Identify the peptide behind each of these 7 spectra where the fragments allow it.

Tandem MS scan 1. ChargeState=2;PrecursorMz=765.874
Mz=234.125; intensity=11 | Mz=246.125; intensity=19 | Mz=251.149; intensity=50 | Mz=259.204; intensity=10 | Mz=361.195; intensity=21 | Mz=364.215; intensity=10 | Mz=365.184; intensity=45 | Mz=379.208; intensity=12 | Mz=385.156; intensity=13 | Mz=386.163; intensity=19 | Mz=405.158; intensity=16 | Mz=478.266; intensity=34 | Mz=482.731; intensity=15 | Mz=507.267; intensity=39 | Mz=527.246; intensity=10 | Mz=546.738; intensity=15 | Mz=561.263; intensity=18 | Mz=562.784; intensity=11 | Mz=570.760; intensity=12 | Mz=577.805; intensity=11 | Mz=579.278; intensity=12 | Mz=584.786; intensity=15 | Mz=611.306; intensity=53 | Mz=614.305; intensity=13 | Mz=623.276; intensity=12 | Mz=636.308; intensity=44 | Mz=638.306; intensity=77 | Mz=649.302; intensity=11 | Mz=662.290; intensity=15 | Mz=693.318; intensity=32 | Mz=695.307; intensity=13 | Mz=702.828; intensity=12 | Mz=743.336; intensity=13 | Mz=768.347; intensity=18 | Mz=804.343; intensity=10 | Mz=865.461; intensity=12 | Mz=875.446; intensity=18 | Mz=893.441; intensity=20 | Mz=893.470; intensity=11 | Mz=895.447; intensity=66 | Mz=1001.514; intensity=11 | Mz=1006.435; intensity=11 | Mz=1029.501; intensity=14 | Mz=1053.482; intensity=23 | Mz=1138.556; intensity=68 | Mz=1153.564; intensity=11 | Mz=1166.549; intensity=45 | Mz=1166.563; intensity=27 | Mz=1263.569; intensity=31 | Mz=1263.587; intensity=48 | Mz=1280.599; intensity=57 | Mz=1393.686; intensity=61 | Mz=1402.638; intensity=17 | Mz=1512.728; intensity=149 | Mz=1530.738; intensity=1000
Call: HLQQEKEC[Carbamidomethyl]LMSK - almost certain, 99%
Chemical formula: C63H107N19O21S2
Measured neutral mass: 1529.733 Da
Order not fixed by the main ion series: K6-E7, S11-K12
Annotated peaks:
365.184 → y3
478.266 → y4
638.306 → y5
895.447 → y7
1280.599 → y10
1393.686 → y11
251.149 → b2
379.208 → b3
507.267 → b4
636.308 → b5
893.441 → b7
1053.482 → b8
527.246 → b8^2+
1166.563 → b9
649.302 → b10^2+
1263.569 → y10-NH3
361.195 → b3-H2O
875.446 → b7-H2O
1530.738 → p

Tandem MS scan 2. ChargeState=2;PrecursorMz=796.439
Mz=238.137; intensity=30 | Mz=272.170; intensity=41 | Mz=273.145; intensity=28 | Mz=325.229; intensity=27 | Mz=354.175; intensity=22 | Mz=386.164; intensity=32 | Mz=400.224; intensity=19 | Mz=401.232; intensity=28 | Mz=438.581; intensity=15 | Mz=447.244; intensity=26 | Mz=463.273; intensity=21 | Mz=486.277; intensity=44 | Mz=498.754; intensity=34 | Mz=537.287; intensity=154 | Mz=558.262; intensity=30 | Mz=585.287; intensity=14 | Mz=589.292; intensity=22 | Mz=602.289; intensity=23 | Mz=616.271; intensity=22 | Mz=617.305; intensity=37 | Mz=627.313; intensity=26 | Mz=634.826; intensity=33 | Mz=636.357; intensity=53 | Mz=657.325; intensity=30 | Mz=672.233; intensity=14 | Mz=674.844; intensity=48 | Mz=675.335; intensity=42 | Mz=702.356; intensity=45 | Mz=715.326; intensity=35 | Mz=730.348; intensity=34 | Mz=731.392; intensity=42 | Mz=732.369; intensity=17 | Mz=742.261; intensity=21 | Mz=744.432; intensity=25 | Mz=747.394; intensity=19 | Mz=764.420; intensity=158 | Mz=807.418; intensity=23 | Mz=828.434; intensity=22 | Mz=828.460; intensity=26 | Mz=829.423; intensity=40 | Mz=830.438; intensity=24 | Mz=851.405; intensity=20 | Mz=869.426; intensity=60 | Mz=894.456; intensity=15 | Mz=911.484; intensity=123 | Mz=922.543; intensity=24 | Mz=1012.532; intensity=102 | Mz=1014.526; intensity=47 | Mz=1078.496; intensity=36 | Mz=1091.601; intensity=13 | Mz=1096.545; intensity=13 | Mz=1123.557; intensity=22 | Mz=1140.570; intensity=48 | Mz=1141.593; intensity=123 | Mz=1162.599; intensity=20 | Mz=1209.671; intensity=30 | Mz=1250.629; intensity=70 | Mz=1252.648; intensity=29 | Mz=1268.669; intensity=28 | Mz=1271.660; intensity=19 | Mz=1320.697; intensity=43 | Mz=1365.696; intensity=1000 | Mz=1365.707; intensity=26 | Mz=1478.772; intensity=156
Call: LLPQQTFQVHQPR - almost certain, 99%
Chemical formula: C72H114N22O19
Measured neutral mass: 1590.863 Da
Order not fixed by the main ion series: P12-R13
Annotated peaks:
272.170 → y2
400.224 → y3
537.287 → y4
636.357 → y5
764.420 → y6
911.484 → y7
1012.532 → y8
1140.570 → y9
1268.669 → y10
634.826 → y10^2+
1365.707 → y11
1478.772 → y12
828.460 → b7
1320.697 → b11
747.394 → y6-NH3
894.456 → y7-NH3
1123.557 → y9-NH3
1250.629 → y10-H2O
674.844 → y11-NH3^2+
731.392 → y12-NH3^2+
354.175 → internal PQQ
602.289 → internal PQQTF
730.348 → internal PQQTFQ

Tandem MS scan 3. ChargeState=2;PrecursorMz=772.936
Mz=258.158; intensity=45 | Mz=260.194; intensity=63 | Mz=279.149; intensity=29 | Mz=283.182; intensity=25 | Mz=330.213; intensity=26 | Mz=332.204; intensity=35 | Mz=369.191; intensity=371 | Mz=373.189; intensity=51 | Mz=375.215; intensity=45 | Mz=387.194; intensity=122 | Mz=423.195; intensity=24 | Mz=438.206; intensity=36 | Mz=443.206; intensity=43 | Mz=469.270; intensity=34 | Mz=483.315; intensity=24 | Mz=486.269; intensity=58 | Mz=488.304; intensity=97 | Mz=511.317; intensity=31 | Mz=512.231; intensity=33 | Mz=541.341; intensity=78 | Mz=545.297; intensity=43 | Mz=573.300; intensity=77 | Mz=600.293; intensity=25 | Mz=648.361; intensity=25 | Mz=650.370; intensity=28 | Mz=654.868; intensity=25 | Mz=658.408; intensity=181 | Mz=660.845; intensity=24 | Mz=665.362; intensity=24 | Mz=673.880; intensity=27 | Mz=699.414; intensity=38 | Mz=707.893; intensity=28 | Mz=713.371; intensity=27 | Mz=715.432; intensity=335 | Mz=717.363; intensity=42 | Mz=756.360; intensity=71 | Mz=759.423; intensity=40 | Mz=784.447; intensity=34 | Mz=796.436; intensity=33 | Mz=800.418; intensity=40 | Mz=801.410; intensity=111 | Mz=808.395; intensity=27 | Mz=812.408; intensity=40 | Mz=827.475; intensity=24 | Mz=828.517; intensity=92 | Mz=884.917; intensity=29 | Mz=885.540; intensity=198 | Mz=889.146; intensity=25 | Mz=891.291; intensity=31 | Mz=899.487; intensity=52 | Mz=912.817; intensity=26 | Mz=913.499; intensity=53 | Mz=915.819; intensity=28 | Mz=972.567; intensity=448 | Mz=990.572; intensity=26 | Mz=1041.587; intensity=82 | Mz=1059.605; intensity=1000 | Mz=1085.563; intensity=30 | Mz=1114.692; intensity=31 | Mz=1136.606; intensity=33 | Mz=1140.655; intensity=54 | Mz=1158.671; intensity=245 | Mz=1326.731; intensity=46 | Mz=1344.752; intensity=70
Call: LSWVSSGLGGLLDLK - almost certain, 99%
Chemical formula: C71H117N17O21
Measured neutral mass: 1543.857 Da
Order not fixed by the main ion series: L1-S2, G10-L11, L12-D13, L14-K15
Annotated peaks:
260.194 → y2
488.304 → y4
658.408 → y6
715.432 → y7
828.517 → y8
885.540 → y9
972.567 → y10
1059.605 → y11
1158.671 → y12
1344.752 → y13
486.269 → b4
573.300 → b5
717.363 → b7
1041.587 → y11-H2O
1140.655 → y12-H2O
1326.731 → y13-H2O
707.893 → y14-NH3^2+
369.191 → b3-H2O
373.189 → internal SWV

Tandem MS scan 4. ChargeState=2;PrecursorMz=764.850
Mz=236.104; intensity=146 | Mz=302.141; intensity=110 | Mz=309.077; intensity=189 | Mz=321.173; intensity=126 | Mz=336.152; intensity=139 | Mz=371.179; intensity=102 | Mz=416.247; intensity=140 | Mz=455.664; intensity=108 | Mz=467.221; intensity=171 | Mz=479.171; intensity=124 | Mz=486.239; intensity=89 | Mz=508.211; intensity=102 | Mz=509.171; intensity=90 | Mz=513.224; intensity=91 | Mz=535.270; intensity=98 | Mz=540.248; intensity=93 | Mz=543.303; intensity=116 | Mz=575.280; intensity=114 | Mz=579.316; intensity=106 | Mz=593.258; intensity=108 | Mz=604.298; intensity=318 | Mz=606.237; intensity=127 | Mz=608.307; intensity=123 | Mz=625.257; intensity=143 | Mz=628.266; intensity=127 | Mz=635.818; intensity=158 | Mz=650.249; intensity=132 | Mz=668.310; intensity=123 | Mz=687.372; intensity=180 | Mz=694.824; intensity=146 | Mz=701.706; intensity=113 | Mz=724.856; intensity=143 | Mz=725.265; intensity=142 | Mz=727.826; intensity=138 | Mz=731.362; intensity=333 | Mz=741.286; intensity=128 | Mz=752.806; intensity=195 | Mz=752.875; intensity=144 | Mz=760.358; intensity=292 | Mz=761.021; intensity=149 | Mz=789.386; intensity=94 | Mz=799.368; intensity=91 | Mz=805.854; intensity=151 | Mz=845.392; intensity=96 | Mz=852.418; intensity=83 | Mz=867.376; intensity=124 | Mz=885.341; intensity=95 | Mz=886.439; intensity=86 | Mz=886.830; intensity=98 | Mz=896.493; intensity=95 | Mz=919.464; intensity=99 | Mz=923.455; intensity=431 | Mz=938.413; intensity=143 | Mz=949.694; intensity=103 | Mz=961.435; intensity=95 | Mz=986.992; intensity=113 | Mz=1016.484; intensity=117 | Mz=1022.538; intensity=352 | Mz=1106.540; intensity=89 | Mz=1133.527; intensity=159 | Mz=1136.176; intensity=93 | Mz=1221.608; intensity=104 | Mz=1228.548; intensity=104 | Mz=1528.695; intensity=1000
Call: C[Carbamidomethyl]M[Oxidation]AQVFATGEVSGR - highly likely, 90%
Chemical formula: C62H101N19O22S2
Measured neutral mass: 1527.685 Da
Order not fixed by the main ion series: C1-M2, A3-Q4, F6-T8, G9-R14
Annotated peaks:
604.298 → y6
923.455 → y9
1022.538 → y10
1221.608 → y12
606.237 → b5
302.141 → y3-NH3

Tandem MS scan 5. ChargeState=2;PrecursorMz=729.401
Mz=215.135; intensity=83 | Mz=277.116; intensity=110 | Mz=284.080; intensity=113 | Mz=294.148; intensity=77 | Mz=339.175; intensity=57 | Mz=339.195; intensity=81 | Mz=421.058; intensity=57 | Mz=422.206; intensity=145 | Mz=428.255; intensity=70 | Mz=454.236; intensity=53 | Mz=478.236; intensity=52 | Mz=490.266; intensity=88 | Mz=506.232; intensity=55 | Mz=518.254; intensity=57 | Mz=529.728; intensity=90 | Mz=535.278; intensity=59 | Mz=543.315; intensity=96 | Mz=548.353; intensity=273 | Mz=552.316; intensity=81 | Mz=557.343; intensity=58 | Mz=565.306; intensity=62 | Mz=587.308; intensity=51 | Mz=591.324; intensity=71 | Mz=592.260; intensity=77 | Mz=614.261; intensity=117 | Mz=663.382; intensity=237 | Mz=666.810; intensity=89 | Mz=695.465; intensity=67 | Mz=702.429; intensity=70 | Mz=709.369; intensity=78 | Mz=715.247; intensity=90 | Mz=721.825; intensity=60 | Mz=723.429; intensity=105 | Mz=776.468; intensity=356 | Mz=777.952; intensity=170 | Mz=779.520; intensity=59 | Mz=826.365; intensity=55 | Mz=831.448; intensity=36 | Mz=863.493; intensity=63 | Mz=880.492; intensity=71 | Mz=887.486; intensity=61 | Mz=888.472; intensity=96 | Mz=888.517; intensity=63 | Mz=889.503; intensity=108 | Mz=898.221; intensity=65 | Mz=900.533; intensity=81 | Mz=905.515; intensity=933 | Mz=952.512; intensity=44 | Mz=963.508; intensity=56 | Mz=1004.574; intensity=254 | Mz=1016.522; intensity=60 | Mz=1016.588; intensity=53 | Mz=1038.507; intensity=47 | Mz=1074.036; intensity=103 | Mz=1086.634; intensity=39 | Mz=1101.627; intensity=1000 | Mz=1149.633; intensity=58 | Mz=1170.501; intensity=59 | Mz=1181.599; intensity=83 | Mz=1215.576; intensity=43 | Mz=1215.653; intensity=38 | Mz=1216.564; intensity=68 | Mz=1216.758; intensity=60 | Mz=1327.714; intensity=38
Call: ELNPVELDFLLR - almost certain, 99%
Chemical formula: C67H108N16O20
Measured neutral mass: 1456.787 Da
Order not fixed by the main ion series: E1-L2, F9-R12
Annotated peaks:
548.353 → y4
663.382 → y5
776.468 → y6
905.515 → y7
1004.574 → y8
1101.627 → y9
1215.653 → y10
454.236 → b4
887.486 → y7-H2O
888.472 → y7-NH3
535.278 → b5-H2O
215.135 → a2

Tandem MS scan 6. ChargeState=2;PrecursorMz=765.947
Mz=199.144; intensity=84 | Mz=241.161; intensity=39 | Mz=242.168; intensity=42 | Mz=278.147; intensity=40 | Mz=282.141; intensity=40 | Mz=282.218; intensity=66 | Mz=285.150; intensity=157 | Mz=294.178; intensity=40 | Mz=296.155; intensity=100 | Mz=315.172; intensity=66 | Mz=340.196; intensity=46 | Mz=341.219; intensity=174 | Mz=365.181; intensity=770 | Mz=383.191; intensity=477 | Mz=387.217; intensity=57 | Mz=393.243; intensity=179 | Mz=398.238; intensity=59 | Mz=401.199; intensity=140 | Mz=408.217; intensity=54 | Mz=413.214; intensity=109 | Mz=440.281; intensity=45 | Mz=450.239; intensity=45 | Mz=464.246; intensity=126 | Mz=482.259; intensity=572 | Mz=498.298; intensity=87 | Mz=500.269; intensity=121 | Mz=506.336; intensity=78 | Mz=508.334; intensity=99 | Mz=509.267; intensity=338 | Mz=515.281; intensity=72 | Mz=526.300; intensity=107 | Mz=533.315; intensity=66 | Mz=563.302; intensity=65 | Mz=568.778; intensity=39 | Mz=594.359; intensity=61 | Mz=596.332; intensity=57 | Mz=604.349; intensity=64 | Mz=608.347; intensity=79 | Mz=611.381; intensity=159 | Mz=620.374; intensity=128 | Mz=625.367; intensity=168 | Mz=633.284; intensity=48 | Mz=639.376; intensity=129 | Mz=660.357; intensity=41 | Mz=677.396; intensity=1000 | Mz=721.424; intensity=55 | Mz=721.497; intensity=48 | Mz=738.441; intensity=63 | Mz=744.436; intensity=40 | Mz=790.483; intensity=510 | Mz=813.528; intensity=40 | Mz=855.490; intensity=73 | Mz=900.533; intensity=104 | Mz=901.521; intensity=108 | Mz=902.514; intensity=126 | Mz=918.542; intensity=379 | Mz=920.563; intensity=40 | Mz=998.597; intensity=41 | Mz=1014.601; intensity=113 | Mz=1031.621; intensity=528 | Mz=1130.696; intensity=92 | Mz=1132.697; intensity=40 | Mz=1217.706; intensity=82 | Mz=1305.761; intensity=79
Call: IEASVIQTVRSSIK - more likely than not, 65%; alternatively IEASIVQTVRSSIK - less likely, 10%
These differ by one swap of neighbours.
Measured neutral mass: 1529.879 Da
Annotated peaks (top candidate):
790.483 → y7
918.542 → y8
1031.621 → y9
1130.696 → y10
1217.706 → y11
401.199 → b4
500.269 → b5
900.533 → y8-H2O
901.521 → y8-NH3
1014.601 → y9-NH3
296.155 → b3-H2O
383.191 → b4-H2O
482.259 → b5-H2O
341.219 → internal VIQ

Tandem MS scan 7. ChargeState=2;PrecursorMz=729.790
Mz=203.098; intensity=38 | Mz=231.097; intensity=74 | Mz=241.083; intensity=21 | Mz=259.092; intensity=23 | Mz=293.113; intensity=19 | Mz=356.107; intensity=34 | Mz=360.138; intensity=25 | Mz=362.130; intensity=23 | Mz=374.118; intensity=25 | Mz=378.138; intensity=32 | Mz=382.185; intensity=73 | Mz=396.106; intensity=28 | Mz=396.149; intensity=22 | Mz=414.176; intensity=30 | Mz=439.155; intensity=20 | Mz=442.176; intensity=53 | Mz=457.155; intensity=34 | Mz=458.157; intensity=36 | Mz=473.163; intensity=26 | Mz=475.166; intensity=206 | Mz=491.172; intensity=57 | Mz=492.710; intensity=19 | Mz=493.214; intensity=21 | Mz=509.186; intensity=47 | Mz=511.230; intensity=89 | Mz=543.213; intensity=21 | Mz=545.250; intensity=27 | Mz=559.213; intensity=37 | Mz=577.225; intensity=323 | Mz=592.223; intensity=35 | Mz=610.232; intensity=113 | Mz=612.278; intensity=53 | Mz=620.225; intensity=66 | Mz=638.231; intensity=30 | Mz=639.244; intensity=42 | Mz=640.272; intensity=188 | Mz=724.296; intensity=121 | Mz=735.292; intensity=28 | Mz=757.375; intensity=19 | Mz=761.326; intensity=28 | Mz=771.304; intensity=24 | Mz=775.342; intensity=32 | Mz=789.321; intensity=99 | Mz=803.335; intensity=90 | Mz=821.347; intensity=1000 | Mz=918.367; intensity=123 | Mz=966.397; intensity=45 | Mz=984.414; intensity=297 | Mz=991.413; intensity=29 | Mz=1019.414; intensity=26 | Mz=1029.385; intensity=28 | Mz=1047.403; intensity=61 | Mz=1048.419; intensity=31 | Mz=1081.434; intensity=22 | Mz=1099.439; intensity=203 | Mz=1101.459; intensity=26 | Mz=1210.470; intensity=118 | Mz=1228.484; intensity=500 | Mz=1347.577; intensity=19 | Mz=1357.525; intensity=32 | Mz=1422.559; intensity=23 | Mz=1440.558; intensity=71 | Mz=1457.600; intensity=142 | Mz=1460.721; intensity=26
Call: TEEDYPFHEEY - almost certain, 99%
Chemical formula: C66H83N13O25
Measured neutral mass: 1457.565 Da
Order not fixed by the main ion series: E9-Y11
Annotated peaks:
577.225 → y4
724.296 → y5
821.347 → y6
984.414 → y7
492.710 → y7^2+
1099.439 → y8
1228.484 → y9
1357.525 → y10
231.097 → b2
360.138 → b3
475.166 → b4
638.231 → b5
735.292 → b6
1019.414 → b8
293.113 → y2-H2O
559.213 → y4-H2O
803.335 → y6-H2O
966.397 → y7-H2O
1081.434 → y8-H2O
1210.470 → y9-H2O
457.155 → b4-H2O
620.225 → b5-H2O
991.413 → a8
241.083 → internal EE-H2O
259.092 → internal EE
356.107 → internal EED-H2O
374.118 → internal EED
382.185 → internal PFH
396.149 → internal HEE
414.176 → internal FHE
511.230 → internal PFHE
545.250 → internal YPFH
640.272 → internal PFHEE
493.214 → y7^2+ M+1

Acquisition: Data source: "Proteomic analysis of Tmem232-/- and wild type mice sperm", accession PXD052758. The material is from Mus musculus. Digestion enzyme: trypsin. The mass spectrometer was timsTOF Pro. Multiply charged fragments may be listed at their singly charged m/z, since the data were charge-deconvoluted.